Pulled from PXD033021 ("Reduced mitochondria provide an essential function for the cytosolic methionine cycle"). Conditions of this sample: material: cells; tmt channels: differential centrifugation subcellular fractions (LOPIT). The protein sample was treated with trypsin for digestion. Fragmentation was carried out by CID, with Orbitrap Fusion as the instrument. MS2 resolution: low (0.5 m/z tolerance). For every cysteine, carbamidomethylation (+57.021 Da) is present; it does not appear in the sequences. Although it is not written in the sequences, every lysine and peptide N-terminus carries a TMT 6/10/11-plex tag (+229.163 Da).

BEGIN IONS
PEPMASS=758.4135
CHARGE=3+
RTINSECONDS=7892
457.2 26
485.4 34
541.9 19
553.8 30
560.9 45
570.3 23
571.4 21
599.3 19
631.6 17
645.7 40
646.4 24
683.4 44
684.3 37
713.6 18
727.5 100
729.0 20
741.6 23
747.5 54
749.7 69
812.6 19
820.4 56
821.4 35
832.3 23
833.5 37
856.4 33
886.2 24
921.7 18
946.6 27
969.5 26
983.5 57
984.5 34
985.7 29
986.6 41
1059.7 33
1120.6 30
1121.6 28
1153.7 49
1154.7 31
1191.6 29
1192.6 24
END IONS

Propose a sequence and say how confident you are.
LAGGAEQLLAHYGLFAEQR
P(correct): 99%
Not ruled out: none close

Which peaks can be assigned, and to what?
541.9 b(9)++, 560.9 y(9)++, 599.3 b(5), 645.7 b(11)++, 727.5 b(12)++, 812.6 b(14)++, 820.4 y(7), 821.4 y(7) iso1, 856.4 b(7), 886.2 b(15)++, 921.7 b(16)++ or y(17)-H2O++, 969.5 b(8), 983.5 y(8), 984.5 y(8) iso1, 1120.6 y(9), 1153.7 b(10), 1154.7 b(10) iso1, 1191.6 y(10), 1192.6 y(10) iso1

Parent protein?
AAA ATPase midasin (PAPYR_4090, A0ABQ8UKG5), residues 5192 to 5210.

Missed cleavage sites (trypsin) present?
Zero.

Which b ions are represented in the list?
b5, b7, b8, b9, b10, b11, b12, b14 and b15.